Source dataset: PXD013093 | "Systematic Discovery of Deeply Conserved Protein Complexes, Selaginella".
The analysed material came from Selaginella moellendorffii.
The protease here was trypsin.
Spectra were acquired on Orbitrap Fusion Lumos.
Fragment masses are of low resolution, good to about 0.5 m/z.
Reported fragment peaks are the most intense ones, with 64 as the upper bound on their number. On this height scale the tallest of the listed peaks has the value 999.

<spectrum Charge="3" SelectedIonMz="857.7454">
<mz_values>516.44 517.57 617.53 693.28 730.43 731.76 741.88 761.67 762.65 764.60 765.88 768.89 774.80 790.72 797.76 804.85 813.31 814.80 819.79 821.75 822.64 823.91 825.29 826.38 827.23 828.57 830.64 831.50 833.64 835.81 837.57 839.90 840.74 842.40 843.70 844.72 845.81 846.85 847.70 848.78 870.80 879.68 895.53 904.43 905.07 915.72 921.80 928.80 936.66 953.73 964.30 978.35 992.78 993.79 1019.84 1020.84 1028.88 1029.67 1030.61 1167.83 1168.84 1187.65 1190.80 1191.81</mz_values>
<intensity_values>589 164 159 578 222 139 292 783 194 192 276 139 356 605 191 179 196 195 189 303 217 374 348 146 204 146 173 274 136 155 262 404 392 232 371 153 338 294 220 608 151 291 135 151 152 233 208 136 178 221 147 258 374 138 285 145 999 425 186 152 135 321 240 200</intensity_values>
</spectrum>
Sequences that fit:
* VYYHSDGYDSPPVVIDFTPPFR (0.90)
PTMs: none
Formula: C122H167N27O35
Theoretical neutral mass: 2570.2118 Da
Precursor error: +1.0 ppm
Share of listed intensity explained: 30%
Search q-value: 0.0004
Precursor neutral mass: 2570.214 Da
Fragment assignments:
mz,ion
1028.88,b18++
790.72,b14++
516.44,y4
693.28,y12++
992.78,y8
1187.65,b10
879.68,y7
978.35,b17++
1190.80,y10
1191.81,y10 M+1
764.60,y6
517.57,y4 M+1
617.53,y5
904.43,y16++ or b16++
993.79,y8 M+1